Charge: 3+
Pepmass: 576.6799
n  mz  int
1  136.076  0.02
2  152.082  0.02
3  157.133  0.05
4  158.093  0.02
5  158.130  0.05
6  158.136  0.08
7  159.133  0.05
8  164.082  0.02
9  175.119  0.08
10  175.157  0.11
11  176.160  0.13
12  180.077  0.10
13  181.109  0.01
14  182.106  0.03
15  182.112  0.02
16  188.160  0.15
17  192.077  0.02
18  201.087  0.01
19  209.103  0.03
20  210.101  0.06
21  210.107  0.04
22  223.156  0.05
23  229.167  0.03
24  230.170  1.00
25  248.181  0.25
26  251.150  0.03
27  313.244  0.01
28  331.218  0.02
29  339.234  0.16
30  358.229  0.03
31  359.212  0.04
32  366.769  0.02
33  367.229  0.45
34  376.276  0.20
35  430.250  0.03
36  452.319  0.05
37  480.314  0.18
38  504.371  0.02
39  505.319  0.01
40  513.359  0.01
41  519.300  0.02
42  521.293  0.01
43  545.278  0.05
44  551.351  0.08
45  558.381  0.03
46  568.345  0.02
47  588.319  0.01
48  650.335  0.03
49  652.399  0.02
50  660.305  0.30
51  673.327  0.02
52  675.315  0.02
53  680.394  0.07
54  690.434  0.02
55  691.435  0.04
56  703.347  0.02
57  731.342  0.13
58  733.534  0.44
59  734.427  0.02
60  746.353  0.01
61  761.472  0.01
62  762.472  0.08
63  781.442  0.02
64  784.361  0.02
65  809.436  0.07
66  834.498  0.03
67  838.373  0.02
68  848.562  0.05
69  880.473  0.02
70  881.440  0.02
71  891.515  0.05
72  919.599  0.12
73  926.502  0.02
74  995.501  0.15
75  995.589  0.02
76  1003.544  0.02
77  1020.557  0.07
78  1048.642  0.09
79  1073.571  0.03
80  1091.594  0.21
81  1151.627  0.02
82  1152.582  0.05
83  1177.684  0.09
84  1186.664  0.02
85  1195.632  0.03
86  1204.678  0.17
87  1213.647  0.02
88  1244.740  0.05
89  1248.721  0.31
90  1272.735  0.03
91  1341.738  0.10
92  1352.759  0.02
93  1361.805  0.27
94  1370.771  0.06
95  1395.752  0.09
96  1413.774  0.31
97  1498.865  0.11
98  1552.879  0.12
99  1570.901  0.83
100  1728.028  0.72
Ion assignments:
- y1+ +K(tmt), 376.276
- y2+ +K(tmt), 733.534
- y3+ +D, 848.562
- y4+ +A, 919.599
- y5+ +E, 1048.642
- y6+ +E, 1177.684
- y7+ +A, 1248.721
- y8+ +I, 1361.805
- b1+ +(tmt)-H, 367.229
- b2+ +I, 480.314
- b3+ +A, 551.351
- b4+ +E, 680.394
- b5+ +E, 809.436
- b6+ +A, 880.473
- b7+ +D, 995.501
- b8+ +K(tmt), 1352.759
- a1+, 339.234
- a2+, 452.319
- a4+, 652.399
- a5+, 781.442
- precursor+, 1728.028
- tag ion, 230.170
Suggested sequence: (tmt)-HIAEEADK(tmt)K(tmt)
Reliability: 99%
Not ruled out: -
Mods: a TMT 6/10/11-plex tag on the N-terminus, a TMT 6/10/11-plex tag on K8 and a TMT 6/10/11-plex tag on K9 | Precursor mass error: -0.4 ppm | Matched intensity: 48% | Bond coverage: 8 of 8 | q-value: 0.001 | Order not fixed by the main ion series: none

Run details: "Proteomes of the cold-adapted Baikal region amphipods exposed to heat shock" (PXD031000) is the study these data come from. The sample: organism: Eulimnogammarus verrucosus; material: whole body; mixed conditions: heat shock (24.6 °C, 24 h), control 6 °C before and after exposition, pooled reference. Digestion enzyme: trypsin. Spectra were acquired on Q Exactive. Peaks come from MaxQuant's processed lists, in which most multiply charged fragments are given as 1+.